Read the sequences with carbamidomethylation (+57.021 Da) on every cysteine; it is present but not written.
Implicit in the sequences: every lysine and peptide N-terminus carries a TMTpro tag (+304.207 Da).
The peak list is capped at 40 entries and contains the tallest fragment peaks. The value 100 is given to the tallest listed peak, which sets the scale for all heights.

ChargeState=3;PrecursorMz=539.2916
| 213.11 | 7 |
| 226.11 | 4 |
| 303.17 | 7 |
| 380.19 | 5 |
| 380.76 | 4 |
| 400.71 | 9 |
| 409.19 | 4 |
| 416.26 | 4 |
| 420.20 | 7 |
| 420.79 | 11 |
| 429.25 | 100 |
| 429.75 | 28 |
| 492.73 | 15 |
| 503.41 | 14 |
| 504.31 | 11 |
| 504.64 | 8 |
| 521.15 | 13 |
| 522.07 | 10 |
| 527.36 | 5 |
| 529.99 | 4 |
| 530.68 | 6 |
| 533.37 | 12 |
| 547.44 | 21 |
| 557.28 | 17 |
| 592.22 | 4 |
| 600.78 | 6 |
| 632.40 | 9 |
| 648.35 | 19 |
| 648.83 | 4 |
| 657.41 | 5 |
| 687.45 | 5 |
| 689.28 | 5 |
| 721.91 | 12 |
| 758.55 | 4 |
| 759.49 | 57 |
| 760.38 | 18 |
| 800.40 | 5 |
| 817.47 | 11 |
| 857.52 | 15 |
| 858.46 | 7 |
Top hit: ELPDPQESIQR
Confidence in the match: almost certain
Runners-up: n/a
Formula: C63[13C]7H115N17[15N]2O24
Precursor error: -0.5 ppm
Bonds covered: 7 of 10
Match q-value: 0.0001
Protein: Serotransferrin (TF, Q29443)
Protein's organism: Bos taurus
Measured neutral mass: 1614.853 Da
Peak identities: y7(2+) at 429.25, b4 at 759.49, b2 at 547.44, b9-H2O(2+) at 648.35, b7(2+) at 557.28, y7 at 857.52, b6(2+) at 492.73, y4 at 503.41, parent-H2O(3+) at 533.37, y5 at 632.40, y7 13C at 858.46, y2 at 303.17, b8(2+) at 600.78, b9(2+) at 657.41, y3 at 416.26, y6(2+) at 380.76

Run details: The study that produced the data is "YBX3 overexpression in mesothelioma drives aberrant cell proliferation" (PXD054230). The sample analysed here came from Homo sapiens. Recorded for this sample: material: cultured cells; mixed conditions: mesothelioma patient-derived cell lines 7T, 8T, 13T and healthy primary control cells. Cleaved with trypsin. The fragmentation method was CID, and the measurements were made on Orbitrap Fusion Lumos. MS2 resolution: low (0.5 m/z tolerance).